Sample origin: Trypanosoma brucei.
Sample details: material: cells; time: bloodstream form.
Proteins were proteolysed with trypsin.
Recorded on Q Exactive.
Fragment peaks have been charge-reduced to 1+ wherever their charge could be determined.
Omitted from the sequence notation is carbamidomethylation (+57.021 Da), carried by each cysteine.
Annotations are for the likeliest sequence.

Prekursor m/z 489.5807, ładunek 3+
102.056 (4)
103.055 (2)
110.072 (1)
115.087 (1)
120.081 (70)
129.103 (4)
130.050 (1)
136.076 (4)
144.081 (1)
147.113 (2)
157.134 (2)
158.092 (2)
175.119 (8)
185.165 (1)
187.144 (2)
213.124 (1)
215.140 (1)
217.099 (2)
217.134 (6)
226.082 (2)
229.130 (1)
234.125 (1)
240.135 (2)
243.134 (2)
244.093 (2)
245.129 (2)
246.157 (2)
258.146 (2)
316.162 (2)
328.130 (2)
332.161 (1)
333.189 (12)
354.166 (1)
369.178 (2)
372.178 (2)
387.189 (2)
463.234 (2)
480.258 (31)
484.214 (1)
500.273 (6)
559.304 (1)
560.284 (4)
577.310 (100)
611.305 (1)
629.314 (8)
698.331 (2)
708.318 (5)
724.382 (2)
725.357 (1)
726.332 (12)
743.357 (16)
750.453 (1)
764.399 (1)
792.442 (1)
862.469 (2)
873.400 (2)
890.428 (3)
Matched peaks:
y1 +R: 175.119
y2 +A: 246.157
y3 +S: 333.189
y4 +F: 480.258
y5 +P: 577.310
y6 +F: 724.382
b2 +KE: 258.146
b3 +E: 387.189
b4 +L: 500.273
b5 +E: 629.314
b6 +N: 743.357
b7 +F: 890.428
y1-NH3: 158.092
y2-NH3: 229.130
y3-NH3: 316.162
y4-NH3: 463.234
y5-H2O: 559.304
y5-NH3: 560.284
b2-H2O: 240.135
b3-H2O: 369.178
b6-NH3: 726.332
b7-NH3: 873.400
int(EL-CO): 215.140
int(FP-CO): 217.134
int(EN-H2O): 226.082
int(EL): 243.134
int(EN): 244.093
int(FP): 245.129
int(PFS): 332.161
int(EEL-H2O): 354.166
int(EEL): 372.178
imm. E: 102.056
imm. F: 120.081
First choice: KEELENFPFSAR [high, 99%]
Monoisotopic mass: 1465.7201 Da
Precursor mass error: +0.1 ppm
Intensity explained: 88%
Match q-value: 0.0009
From protein: Sodium stibogluconate resistance protein (Tb07.27E10.660, Q57ZF5)
Location: 327-338
Organism: Trypanosoma brucei
Precursor neutral mass: 1465.720 Da
Termini: one end was not made by the enzyme